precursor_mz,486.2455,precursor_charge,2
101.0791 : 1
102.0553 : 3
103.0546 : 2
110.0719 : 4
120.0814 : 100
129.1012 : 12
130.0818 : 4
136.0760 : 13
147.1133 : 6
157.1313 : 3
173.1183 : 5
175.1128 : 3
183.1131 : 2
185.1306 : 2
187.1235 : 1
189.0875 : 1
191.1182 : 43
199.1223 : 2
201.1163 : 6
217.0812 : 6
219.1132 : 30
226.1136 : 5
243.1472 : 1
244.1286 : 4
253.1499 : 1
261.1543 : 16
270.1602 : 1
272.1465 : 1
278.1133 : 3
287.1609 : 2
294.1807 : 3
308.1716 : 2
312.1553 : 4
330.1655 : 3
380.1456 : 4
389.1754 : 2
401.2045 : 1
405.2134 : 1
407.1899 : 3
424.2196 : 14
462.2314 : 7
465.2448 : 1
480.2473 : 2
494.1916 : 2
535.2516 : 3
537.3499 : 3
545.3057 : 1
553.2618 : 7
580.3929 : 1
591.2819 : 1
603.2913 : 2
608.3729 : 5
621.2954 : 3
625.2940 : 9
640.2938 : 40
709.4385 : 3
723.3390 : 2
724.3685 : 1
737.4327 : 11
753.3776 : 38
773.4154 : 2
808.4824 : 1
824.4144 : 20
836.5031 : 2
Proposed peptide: FAISEYNK
Confidence in the match: firm, 99%
Could also be: none found
Calculated monoisotopic mass: 970.4760 Da
Matched intensity: 77%
Backbone bonds with an ion: 7 of 7
Precursor neutral mass: 970.476 Da
Peak assignments:
101.0791 : 1 n/a
102.0553 : 3 imm E
103.0546 : 2 n/a
110.0719 : 4 n/a
120.0814 : 100 imm F
129.1012 : 12 y1-H2O
130.0818 : 4 n/a
136.0760 : 13 imm Y
147.1133 : 6 y1
157.1313 : 3 n/a
173.1183 : 5 n/a
175.1128 : 3 n/a
183.1131 : 2 n/a
185.1306 : 2 n/a
187.1235 : 1 n/a
189.0875 : 1 internal SE-CO
191.1182 : 43 a2
199.1223 : 2 n/a
201.1163 : 6 n/a
217.0812 : 6 internal SE
219.1132 : 30 b2
226.1136 : 5 n/a
243.1472 : 1 y2-H2O
244.1286 : 4 y2-NH3
253.1499 : 1 n/a
261.1543 : 16 y2
270.1602 : 1 n/a
272.1465 : 1 n/a
278.1133 : 3 internal YN
287.1609 : 2 n/a
294.1807 : 3 n/a
308.1716 : 2 n/a
312.1553 : 4 internal ISE-H2O
330.1655 : 3 internal ISE
380.1456 : 4 internal SEY
389.1754 : 2 n/a
401.2045 : 1 internal AISE
405.2134 : 1 n/a
407.1899 : 3 y3-NH3
424.2196 : 14 y3
462.2314 : 7 n/a
465.2448 : 1 n/a
480.2473 : 2 n/a
494.1916 : 2 internal SEYN
535.2516 : 3 y4-H2O
537.3499 : 3 n/a
545.3057 : 1 n/a
553.2618 : 7 y4
580.3929 : 1 n/a
591.2819 : 1 n/a
603.2913 : 2 n/a
608.3729 : 5 n/a
621.2954 : 3 n/a
625.2940 : 9 n/a
640.2938 : 40 y5
709.4385 : 3 n/a
723.3390 : 2 n/a
724.3685 : 1 n/a
737.4327 : 11 n/a
753.3776 : 38 y6
773.4154 : 2 n/a
808.4824 : 1 n/a
824.4144 : 20 y7
836.5031 : 2 n/a

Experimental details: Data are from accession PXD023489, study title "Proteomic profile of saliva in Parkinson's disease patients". Sample species: Homo sapiens. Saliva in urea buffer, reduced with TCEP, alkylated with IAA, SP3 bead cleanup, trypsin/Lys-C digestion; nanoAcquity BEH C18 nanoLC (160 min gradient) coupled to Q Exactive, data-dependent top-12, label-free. Conditions of this sample: material: saliva. The proteins were cleaved with trypsin. MS/MS acquired on Q Exactive.